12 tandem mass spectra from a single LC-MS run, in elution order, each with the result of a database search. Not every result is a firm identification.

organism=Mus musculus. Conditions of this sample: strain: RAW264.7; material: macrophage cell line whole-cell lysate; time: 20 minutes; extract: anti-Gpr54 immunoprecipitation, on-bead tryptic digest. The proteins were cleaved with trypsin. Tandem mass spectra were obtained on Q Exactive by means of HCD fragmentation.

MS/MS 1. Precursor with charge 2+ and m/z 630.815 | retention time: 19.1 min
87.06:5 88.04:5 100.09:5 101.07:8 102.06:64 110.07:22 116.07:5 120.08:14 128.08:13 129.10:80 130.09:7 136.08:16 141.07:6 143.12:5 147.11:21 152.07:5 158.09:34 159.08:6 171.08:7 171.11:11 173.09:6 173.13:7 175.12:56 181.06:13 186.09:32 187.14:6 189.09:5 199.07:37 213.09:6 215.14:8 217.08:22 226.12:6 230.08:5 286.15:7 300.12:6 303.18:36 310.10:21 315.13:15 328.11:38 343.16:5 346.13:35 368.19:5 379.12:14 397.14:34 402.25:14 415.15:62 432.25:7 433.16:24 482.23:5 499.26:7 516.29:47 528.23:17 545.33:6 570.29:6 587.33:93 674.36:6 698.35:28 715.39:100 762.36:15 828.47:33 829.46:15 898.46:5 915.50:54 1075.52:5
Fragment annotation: y(1) 175.12, y(2) 303.18, y(3) 402.25, y(4) 516.29, y(5) 587.33, y(6) 715.39, y(7) 828.47, y(8) 915.50, b(2) 217.08, b(3) 346.13, b(4) 433.16, y(1)-NH3 158.09, y(2)-NH3 286.15, y(4)-NH3 499.26, y(5)-NH3 570.29, y(6)-NH3 698.35, b(2)-H2O 199.07, b(3)-H2O 328.11, b(4)-H2O 415.15, b(5)-H2O 528.23, a(1) 88.04, a(2) 189.09, int. AN 186.09, imm N 87.06, imm Q 101.07, imm E 102.06
Candidate: [+27.9949]-STESLQANVQR, probable
Neutral mass: 1259.615 Da

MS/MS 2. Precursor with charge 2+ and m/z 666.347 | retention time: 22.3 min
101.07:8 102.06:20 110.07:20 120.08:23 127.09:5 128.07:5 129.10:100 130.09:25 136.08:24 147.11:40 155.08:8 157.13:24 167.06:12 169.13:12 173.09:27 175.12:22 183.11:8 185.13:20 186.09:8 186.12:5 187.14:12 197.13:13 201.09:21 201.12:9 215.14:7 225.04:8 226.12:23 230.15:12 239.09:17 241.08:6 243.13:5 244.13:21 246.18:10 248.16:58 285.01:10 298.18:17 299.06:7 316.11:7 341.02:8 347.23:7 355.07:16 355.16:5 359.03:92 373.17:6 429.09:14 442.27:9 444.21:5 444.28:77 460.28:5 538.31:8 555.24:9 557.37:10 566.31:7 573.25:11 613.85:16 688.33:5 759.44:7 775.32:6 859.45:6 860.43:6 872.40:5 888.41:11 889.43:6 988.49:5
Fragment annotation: y(1) 147.11, y(2) 248.16, y(3) 347.23, y(4) 444.28, y(5) 557.37, y(6) 759.44, y(9)++ 566.31, b(2) 201.09, b(3) 316.11, b(4) 444.21, b(5) 573.25, b(6) 775.32, b(7) 888.41, y(1)-H2O 129.10, y(1)-NH3 130.09, y(2)-H2O 230.15, b(5)-H2O 555.24, a(2) 173.09, int. PVT 298.18, int. EDK-H2O 355.16, int. EDK 373.17, imm E 102.06
Candidate: AEDKEW[+15.9949]IPVTK, probable
Neutral mass: 1330.679 Da

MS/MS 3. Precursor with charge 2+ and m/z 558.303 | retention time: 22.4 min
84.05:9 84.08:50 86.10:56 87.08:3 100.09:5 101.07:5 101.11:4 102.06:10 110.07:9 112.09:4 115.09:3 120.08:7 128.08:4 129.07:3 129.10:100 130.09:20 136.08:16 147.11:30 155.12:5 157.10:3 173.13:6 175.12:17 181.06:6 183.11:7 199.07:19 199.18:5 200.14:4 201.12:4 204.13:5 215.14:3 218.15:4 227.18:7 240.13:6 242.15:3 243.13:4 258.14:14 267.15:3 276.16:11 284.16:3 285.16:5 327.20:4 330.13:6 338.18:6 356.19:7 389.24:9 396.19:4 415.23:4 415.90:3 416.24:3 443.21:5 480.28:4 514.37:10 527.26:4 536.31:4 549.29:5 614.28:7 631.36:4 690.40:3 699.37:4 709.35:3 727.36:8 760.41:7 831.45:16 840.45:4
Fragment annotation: y(1) 147.11, y(2) 276.16, y(3) 389.24, y(5) 631.36, y(6) 760.41, y(7) 831.45, y(8)++ 480.28, b(3) 285.16, b(4) 356.19, b(6) 614.28, b(7) 727.36, b(8) 840.45, y(1)-H2O 129.10, y(1)-NH3 130.09, y(2)-H2O 258.14, b(3)-H2O 267.15, b(4)-H2O 338.18, b(7)-H2O 709.35, a(2) 129.07, a(7) 699.37, precursor-H2O++ 549.29, int. AEE 330.13, int. AEEI 443.21, imm E-H2O 84.05, imm K-NH3 84.08, imm L/I 86.10, imm K 101.11, imm E 102.06
Candidate: [+27.9949]-GAKAEEILEK, favoured
Neutral mass: 1114.591 Da

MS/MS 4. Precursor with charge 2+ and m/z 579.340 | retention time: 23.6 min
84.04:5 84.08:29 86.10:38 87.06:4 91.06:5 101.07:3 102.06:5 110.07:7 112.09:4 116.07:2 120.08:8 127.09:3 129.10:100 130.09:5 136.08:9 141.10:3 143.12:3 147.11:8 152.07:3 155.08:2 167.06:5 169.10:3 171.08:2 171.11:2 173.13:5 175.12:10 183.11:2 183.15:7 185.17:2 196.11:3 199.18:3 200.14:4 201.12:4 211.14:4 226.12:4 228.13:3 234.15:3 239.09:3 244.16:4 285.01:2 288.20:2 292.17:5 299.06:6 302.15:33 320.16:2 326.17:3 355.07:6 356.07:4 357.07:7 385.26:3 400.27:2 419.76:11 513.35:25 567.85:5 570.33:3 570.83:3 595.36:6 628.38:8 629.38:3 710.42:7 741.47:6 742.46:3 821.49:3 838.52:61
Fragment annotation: y(1) 147.11, y(2) 244.16, y(3) 400.27, y(4) 513.35, y(5) 628.38, y(7) 838.52, y(7)++ 419.76, b(2) 320.16, y(1)-H2O 129.10, y(1)-NH3 130.09, y(7)-NH3 821.49, b(2)-H2O 302.15, a(2) 292.17, precursor-H2O++ 570.33, precursor-NH3++ 570.83, int. PL-CO 183.15, int. PL 211.14, int. PLD 326.17, int. PLDLR 595.36, imm K-NH3 84.08, imm L/I 86.10, imm R-NH3 112.09, imm Y 136.08
Candidate: [+27.9949]-YKPLDLRPK, favoured; or YK[+27.9949]PLDLRPK, outside chance
Neutral mass: 1156.665 Da

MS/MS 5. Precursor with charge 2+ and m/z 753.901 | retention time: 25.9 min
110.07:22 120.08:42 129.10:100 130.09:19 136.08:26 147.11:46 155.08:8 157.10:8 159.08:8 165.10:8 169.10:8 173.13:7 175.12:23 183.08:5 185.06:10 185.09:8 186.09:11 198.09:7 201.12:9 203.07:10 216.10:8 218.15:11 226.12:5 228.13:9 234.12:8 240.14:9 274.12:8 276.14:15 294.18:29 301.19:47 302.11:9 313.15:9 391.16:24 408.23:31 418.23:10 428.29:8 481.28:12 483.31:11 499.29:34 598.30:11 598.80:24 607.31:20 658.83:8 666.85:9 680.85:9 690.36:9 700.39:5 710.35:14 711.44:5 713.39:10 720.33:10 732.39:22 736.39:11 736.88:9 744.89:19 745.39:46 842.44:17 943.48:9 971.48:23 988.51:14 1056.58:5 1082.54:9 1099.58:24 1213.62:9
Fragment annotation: y(1) 147.11, y(2) 294.18, y(3) 408.23, b(4) 483.31, b(6) 713.39, b(7) 842.44, b(8) 971.48, b(9) 1099.58, b(10) 1213.62, b(10)++ 607.31, b(11)++ 680.85, y(1)-H2O 129.10, y(1)-NH3 130.09, b(9)-NH3 1082.54, b(10)-H2O++ 598.30, b(10)-NH3++ 598.80, a(8) 943.48, precursor-H2O++ 744.89, precursor-NH3++ 745.39, imm F 120.08
Candidate: [+43.0058]-ARVITEEEKNFK, outside chance
Neutral mass: 1505.787 Da

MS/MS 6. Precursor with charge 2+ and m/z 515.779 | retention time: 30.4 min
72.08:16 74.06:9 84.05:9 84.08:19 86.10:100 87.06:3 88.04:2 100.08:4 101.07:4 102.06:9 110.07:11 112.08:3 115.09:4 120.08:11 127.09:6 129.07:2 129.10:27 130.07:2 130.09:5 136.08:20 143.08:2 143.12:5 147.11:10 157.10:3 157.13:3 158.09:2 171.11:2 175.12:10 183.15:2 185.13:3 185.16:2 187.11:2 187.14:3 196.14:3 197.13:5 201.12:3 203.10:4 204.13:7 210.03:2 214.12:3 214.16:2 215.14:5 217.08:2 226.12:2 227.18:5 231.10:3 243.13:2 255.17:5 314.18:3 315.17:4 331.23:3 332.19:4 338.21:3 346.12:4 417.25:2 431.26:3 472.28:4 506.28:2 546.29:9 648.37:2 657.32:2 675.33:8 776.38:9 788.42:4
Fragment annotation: y(1) 147.11, y(2) 204.13, y(3) 332.19, y(4) 431.26, y(5) 546.29, y(6) 675.33, y(7) 776.38, b(2) 255.17, y(1)-H2O 129.10, y(1)-NH3 130.09, y(2)-NH3 187.11, y(3)-H2O 314.18, y(3)-NH3 315.17, y(6)-H2O 657.32, b(3)-H2O 338.21, a(2) 227.18, int. IT-CO 187.14, int. IT-H2O 197.13, int. TE-CO 203.10, int. IT 215.14, int. TE 231.10, int. TED 346.12, imm V 72.08, imm T 74.06, imm E-H2O 84.05, imm K-NH3 84.08, imm L/I 86.10, imm D 88.04, imm Q 101.07, imm E 102.06
Candidate: [+27.9949]-LITEDVQGK, probable
Neutral mass: 1029.543 Da

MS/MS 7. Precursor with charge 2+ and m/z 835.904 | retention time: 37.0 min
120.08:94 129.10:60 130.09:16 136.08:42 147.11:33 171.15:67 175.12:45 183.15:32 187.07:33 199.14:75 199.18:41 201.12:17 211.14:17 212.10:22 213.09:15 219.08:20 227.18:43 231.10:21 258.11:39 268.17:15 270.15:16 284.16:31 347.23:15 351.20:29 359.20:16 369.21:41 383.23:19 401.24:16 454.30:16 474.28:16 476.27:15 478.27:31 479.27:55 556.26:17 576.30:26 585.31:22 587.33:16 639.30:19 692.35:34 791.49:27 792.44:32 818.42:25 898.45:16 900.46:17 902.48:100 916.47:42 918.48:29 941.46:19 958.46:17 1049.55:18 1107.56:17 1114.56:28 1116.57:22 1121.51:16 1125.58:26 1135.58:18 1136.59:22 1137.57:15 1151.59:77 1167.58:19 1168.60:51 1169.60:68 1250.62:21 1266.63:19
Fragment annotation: nothing assigned
Candidate: no confident match
Neutral mass: 1669.793 Da

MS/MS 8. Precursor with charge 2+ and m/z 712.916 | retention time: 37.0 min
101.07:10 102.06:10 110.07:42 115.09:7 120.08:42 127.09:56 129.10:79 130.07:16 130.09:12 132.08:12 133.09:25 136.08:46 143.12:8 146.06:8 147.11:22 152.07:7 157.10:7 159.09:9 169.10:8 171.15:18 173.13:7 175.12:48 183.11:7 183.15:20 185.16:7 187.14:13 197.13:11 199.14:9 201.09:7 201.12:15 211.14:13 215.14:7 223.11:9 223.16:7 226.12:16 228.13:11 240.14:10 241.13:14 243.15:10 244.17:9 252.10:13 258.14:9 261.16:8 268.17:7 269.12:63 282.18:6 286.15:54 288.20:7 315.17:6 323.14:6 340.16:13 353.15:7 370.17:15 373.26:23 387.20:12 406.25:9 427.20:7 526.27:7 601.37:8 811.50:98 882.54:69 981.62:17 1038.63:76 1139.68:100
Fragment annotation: y(1) 175.12, y(3) 373.26, y(5) 601.37, y(7) 811.50, y(7)++ 406.25, y(8) 882.54, y(10) 1038.63, y(11) 1139.68, b(2) 286.15, b(3) 387.20, b(2)-NH3 269.12, b(3)-NH3 370.17, b(4)-NH3 427.20, b(5)-NH3 526.27, int. GV-CO 129.10, int. GV 157.10, int. AP 169.10, int. VV-CO 171.15, int. PI-CO 183.15, int. VV 199.14, int. PI 211.14, int. GVA 228.13, int. TGV-H2O 240.14, int. TGV 258.14, int. VAP 268.17, int. API 282.18
Candidate: NK[+43.0058]TGVAPIIDVVR, uncertain; or [+43.0058]-NKTGVAPIIDVVR, outside chance
Neutral mass: 1423.817 Da

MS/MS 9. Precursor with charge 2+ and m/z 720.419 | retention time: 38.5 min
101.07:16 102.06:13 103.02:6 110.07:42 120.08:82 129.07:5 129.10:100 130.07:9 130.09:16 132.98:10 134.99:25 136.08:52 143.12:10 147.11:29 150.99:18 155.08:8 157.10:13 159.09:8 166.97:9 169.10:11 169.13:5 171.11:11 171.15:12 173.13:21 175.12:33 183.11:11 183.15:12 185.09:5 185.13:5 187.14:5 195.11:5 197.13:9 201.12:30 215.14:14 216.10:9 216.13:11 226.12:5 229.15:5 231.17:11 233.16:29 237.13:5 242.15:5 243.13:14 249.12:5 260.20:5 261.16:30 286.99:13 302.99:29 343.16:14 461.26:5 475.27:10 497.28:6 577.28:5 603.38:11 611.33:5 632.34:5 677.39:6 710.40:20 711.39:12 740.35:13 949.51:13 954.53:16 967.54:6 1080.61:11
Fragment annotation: y(2) 231.17, b(2) 261.16, b(4) 497.28, b(5) 611.33, b(6) 710.40, b(8) 967.54, b(9) 1080.61, b(8)-H2O++ 475.27, a(2) 233.16, imm E 102.06, imm H 110.07, imm F 120.08
Candidate: FLVHNVKELEVL, probable
Neutral mass: 1438.823 Da

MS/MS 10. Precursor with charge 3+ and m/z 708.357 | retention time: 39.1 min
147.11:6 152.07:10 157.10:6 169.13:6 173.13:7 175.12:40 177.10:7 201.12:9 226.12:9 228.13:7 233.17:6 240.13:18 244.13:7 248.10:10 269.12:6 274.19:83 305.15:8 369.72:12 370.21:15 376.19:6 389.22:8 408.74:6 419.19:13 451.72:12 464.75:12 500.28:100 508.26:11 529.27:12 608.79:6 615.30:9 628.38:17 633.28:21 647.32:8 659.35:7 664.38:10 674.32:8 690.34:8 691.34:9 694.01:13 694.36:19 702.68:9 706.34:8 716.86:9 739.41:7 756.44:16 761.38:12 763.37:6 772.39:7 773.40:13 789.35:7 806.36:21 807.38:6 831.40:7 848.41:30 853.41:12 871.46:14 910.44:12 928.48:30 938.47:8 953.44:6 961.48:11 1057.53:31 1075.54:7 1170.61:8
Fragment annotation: y(1) 175.12, y(4) 500.28, y(5) 628.38, y(6) 756.44, y(7) 871.46, y(8) 928.48, y(8)++ 464.75, y(9) 1057.53, y(9)++ 529.27, y(10) 1170.61, y(11)++ 659.35, y(12)++ 716.86, y(13)++ 773.40, y(16)++ 938.47, b(2) 248.10, b(6) 691.34, b(7) 806.36, b(8) 953.44, b(16)++ 910.44, y(6)-NH3 739.41, y(6)-H2O++ 369.72, y(6)-NH3++ 370.21, b(6)-NH3 674.32, b(7)-NH3 789.35, precursor-NH3+++ 702.68, int. DK 244.13, int. LDF 376.19
Candidate: [+43.0058]-GFSDKLDFLEGDQKPVER, probable
Neutral mass: 2122.049 Da

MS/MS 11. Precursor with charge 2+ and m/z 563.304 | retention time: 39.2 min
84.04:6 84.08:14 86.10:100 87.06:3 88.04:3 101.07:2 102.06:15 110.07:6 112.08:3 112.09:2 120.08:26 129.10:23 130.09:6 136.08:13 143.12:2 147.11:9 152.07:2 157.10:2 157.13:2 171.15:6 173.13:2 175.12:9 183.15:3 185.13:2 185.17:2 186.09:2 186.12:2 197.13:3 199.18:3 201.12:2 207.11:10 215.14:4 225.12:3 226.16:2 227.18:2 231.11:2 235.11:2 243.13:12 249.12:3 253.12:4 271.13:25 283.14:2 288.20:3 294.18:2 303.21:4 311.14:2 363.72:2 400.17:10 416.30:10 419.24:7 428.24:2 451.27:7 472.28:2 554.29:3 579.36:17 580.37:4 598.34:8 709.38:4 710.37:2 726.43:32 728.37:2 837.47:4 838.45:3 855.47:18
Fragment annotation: y(1) 147.11, y(2) 303.21, y(3) 416.30, y(4) 579.36, y(5) 726.43, y(5)++ 363.72, y(6) 855.47, y(6)++ 428.24, b(2) 271.13, b(3) 400.17, y(1)-H2O 129.10, y(1)-NH3 130.09, y(6)-H2O 837.47, y(6)-NH3 838.45, y(6)-H2O++ 419.24, b(2)-H2O 253.12, a(2) 243.13, precursor-H2O++ 554.29, int. FY-CO 283.14, int. FY 311.14, imm E-H2O 84.04, imm K-NH3 84.08, imm L/I 86.10, imm E 102.06, imm R-NH3 112.09, imm F 120.08, imm Y 136.08
Candidate: [+27.9949]-ELEFYLRK, probable
Neutral mass: 1124.593 Da

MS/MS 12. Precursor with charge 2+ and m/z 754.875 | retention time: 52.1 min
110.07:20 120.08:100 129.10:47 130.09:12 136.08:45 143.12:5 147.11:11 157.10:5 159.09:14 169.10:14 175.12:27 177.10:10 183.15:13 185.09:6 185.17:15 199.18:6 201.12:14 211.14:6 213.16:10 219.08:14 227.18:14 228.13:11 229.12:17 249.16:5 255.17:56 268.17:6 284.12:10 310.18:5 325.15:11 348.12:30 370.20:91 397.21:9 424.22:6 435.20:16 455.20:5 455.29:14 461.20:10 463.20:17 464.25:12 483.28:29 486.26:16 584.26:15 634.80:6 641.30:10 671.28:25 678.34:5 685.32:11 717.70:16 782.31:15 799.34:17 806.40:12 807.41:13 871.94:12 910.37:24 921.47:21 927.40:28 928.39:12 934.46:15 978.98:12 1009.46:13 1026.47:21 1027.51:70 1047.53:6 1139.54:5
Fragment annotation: y(1) 147.11, y(2) 310.18, y(3) 424.22, y(5) 671.28, y(6) 799.34, y(7) 927.40, y(8) 1026.47, y(9) 1139.54, b(2) 255.17, b(3) 370.20, b(4) 483.28, y(1)-H2O 129.10, y(1)-NH3 130.09, y(6)-NH3 782.31, y(7)-NH3 910.37, y(7)-H2O++ 455.20, a(2) 227.18, a(4) 455.29, imm Y 136.08
Candidate: [+27.9949]-LLDLVQQSC[+57.0215]NYK, probable
Neutral mass: 1507.735 Da